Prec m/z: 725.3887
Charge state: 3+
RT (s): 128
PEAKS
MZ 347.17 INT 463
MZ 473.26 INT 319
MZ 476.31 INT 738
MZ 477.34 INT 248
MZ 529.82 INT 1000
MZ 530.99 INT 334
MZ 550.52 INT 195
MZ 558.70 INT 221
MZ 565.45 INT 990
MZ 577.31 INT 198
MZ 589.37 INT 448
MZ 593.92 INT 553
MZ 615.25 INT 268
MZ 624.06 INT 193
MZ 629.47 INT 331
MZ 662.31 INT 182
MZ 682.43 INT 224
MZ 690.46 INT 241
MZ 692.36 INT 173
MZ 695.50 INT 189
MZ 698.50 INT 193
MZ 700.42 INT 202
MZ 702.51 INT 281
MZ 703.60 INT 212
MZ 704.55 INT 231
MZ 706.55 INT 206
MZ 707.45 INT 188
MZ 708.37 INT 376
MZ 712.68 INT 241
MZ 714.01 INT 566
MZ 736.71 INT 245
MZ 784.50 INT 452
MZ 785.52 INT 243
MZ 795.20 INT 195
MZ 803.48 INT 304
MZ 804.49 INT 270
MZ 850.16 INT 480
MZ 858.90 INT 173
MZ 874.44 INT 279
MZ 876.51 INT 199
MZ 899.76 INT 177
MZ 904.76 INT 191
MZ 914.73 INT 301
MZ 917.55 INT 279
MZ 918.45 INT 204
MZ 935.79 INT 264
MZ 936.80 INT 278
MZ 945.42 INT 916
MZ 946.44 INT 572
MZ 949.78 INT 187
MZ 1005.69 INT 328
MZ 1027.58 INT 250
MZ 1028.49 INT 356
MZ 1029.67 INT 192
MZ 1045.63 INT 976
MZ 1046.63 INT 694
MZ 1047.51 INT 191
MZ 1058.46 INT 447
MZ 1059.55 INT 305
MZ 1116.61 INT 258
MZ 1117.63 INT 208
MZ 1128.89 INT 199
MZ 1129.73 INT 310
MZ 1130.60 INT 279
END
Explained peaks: none made
Sequence: unidentified
Measured neutral mass: 2173.144 Da

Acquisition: Protein cleavage by trypsin. The instrument in this experiment was LTQ Orbitrap Velos. Fragment m/z values are accurate only to about 0.5.